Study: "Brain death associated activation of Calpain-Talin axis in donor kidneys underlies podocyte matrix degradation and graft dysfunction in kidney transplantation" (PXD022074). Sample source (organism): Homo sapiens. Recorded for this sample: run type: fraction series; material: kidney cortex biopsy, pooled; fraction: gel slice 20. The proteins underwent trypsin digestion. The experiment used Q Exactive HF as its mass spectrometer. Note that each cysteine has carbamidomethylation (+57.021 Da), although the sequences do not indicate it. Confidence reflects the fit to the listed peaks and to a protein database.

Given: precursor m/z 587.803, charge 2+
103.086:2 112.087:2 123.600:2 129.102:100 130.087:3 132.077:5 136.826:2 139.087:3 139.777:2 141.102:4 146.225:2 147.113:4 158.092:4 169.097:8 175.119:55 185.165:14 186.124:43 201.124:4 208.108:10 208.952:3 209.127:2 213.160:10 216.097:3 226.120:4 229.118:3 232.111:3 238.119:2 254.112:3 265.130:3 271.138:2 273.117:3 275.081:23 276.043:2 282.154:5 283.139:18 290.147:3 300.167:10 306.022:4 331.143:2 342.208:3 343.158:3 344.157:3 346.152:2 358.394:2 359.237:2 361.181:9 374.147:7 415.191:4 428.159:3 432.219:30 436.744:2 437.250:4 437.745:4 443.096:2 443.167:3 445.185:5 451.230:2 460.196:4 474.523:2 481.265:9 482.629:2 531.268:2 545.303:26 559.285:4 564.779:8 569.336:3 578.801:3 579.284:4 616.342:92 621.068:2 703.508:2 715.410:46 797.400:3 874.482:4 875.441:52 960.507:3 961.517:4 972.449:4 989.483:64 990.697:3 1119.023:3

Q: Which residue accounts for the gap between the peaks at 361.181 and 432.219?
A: The separation is 71.038, consistent with alanine (A) at residue mass 71.037.

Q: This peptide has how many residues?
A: Number of residues: 11.

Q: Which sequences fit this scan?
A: GKNCVAIAADR
Assignment confidence: near certain
Other contenders: none

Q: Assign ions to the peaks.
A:
mz,ion
175.12,y1
290.15,y2
361.18,y3
432.22,y4
545.30,y5
616.34,y6
715.41,y7
875.44,y8
989.48,y9
186.12,b2
300.17,b3
460.20,b4
158.09,y1-NH3
273.12,y2-NH3
344.16,y3-NH3
415.19,y4-NH3
972.45,y9-NH3
169.10,b2-NH3
282.15,b3-H2O
283.14,b3-NH3
443.17,b4-NH3
797.40,b8-NH3
578.80,precursor-H2O++
579.28,precursor-NH3++
275.08,int. NC
331.14,int. CVA
374.15,int. NCV
445.19,int. NCVA
112.09,Imm-R-NH3